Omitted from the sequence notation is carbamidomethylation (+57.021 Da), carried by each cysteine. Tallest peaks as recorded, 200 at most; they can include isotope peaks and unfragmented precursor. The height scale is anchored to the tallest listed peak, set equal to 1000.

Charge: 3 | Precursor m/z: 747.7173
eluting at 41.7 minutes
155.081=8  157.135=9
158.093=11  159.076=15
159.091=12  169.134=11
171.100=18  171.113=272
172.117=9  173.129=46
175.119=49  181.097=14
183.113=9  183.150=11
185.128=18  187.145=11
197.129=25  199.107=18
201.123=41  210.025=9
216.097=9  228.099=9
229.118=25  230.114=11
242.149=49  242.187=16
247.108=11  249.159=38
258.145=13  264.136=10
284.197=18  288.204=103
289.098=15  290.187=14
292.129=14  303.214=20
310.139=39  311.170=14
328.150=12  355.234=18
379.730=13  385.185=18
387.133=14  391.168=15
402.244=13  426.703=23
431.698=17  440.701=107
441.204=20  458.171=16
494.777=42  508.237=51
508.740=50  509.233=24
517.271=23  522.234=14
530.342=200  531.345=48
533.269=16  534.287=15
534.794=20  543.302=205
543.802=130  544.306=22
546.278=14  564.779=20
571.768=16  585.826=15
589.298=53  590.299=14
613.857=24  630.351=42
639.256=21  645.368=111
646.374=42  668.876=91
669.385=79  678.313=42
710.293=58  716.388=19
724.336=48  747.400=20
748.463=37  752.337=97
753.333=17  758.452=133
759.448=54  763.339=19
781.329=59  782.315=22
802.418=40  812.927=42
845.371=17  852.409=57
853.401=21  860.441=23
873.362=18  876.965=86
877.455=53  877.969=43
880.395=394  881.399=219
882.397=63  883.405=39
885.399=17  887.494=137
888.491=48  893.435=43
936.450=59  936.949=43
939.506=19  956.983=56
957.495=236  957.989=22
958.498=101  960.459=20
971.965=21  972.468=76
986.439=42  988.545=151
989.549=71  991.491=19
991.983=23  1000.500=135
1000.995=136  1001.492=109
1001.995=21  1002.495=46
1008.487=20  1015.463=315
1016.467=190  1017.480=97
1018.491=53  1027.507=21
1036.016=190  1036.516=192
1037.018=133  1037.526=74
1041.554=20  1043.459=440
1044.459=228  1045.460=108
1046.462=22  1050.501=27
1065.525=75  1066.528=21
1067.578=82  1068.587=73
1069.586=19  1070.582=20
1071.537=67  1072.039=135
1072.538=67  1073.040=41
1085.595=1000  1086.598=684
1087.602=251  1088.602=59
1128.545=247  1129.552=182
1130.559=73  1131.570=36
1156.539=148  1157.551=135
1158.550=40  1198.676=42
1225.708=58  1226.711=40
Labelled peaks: nothing assigned
Suggested sequence: no confident match

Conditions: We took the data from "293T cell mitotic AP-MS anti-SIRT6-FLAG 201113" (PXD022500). Sample source (organism): Homo sapiens. Sample details: strain: HEK293T; material: cells; treatment: paclitaxel (mitotic arrest); time: mitosis; medium: DMEM with 10% fetal bovine serum; extract: anti-FLAG immunoprecipitation, in-gel digest. The proteins underwent trypsin digestion. MS2 spectra: HCD, acquired on Q Exactive HF.